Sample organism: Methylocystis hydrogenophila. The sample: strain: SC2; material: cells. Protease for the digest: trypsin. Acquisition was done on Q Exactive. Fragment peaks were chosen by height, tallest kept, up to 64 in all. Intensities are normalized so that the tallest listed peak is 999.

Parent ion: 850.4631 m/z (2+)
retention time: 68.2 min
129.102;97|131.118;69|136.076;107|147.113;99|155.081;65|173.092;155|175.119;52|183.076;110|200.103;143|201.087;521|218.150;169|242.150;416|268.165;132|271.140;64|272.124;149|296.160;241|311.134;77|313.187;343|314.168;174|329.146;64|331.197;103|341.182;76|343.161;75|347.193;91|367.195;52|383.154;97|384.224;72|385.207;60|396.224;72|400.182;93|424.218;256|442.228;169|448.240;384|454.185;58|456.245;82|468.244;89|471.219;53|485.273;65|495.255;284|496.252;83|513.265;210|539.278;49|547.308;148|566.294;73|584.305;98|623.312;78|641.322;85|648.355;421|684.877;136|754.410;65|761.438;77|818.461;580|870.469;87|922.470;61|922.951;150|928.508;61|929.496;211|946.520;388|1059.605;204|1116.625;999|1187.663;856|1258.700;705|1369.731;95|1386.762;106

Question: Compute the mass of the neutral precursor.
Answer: Neutral mass = 2 × (m/z − 1.00728) = 1698.912 Da.

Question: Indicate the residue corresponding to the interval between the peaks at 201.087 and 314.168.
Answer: gap=113.081; residue=leucine or isoleucine (L/I); residue mass=113.084

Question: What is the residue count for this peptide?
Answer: 17 residues long.

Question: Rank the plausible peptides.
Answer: {"EALQAAGLQGITVTEAK": 0.99}

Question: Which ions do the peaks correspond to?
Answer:
- 1116.625: y11
- 1187.663: y12
- 1258.700: y13
- 818.461: y8
- 201.087: b2
- 648.355: y6
- 242.150: internal LQ
- 946.520: y9
- 448.240: y4
- 313.187: internal ALQ
- 495.255: b5-H2O
- 424.218: b4-H2O
- 296.160: b3-H2O
- 929.496: y9-NH3
- 513.265: b5
- 1059.605: y10
- 314.168: b3
- 218.150: y2
- 442.228: b4
- 173.092: a2
- 547.308: y5
- 200.103: internal QA
- 684.877: y14-H2O^2
- 183.076: b2-H2O
- 1386.762: y14
- 147.113: y1
- 584.305: b6
- 129.102: y1-H2O
- 1369.731: y14-NH3
- 347.193: y3
- 641.322: b7
- 623.312: b7-H2O
- 761.438: y7
- 566.294: b6-H2O
- 384.224: internal ALQA
- 754.410: b8
- 485.273: a5
- 271.140: internal QAA
- 922.470: b10-NH3
- 928.508: y9-H2O

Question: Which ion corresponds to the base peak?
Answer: m/z 1116.625 represents y11, namely the last 11 residues (GLQGITVTEAK), charge 1+.

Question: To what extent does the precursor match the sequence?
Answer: The expected m/z is 850.4649, making the error -2.1 ppm.

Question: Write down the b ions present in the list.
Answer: b2, b3, b4, b5, b6, b7 and b8.

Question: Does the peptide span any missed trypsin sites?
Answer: Zero.